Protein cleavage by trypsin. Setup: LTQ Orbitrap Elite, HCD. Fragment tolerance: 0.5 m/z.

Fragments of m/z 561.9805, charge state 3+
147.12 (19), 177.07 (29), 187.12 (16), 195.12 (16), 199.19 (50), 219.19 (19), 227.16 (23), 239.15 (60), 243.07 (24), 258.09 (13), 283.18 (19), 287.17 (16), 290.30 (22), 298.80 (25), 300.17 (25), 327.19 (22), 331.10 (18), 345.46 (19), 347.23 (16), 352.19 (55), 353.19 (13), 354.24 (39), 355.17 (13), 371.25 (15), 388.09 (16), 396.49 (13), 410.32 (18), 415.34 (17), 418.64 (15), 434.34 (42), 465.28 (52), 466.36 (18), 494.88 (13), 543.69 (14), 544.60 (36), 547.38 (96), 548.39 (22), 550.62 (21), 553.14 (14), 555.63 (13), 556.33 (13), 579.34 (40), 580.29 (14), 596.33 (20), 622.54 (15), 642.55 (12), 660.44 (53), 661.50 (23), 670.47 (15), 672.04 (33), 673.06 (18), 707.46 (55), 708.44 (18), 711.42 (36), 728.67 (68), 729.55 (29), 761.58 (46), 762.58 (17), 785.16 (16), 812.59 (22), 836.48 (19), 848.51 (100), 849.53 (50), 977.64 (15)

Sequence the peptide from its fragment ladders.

The precursor sits at m/z 561.9805 with charge 3+, so the neutral mass is 1682.920 Da.

y ladder from the C-terminus, baseline water + proton = 19.018:
y1 147.12: +128.10 = K/Q
y3 347.23: +200.11 = a gap (could be A + E, or C + P, or L/I + S, or T + V, in either order)
y4 434.34: +87.11 = S
y5 547.38: +113.04 = L/I
y6 660.44: +113.06 = L/I
y7 761.58: +101.14 = T
y8 848.51: +86.93 = S
y9 977.64: +129.13 = E
Taking the last y ion from MH+ leaves 706.29 = an unread stretch

b ladder, read from the N-terminal end, beginning with a proton (1.007):
b2 239.15: +238.14 = a gap (could be H + T, in either order)
b3 352.19: +113.04 = L/I
b4 465.28: +113.09 = L/I
b5 579.34: +114.06 = N
b6 707.46: +128.12 = K/Q
b7 836.48: +129.02 = E

Putting the steps together: <gap 238.14>LLN(K/Q)ESTLLS<gap 200.11>(K/Q). This is not a full sequence. Mass does not tell L from I, so L stands for either.

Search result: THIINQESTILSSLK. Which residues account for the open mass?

238.14 = TH (calculated 238.107)
200.11 = SL (calculated 200.116)
Total: 1682.920 Da calculated, 1682.920 Da from the precursor.

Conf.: very strong, 99%
Fragment annotation: 147.12 = y1+, 239.15 = b2+, 290.30 = b5++, 347.23 = y3+, 352.19 = b3+, 353.19 = b3+ isotope, 354.24 = b6++, 434.34 = y4+, 465.28 = b4+, 466.36 = b4+ isotope, 547.38 = y5+, 548.39 = y5+ isotope, 556.33 = precursor-H2O+++, 579.34 = b5+, 580.29 = b5+ isotope, 660.44 = y6+, 661.50 = y6+ isotope, 707.46 = b6+, 708.44 = b6+ isotope, 761.58 = y7+, 762.58 = y7+ isotope, 836.48 = b7+, 848.51 = y8+, 849.53 = y8+ isotope, 977.64 = y9+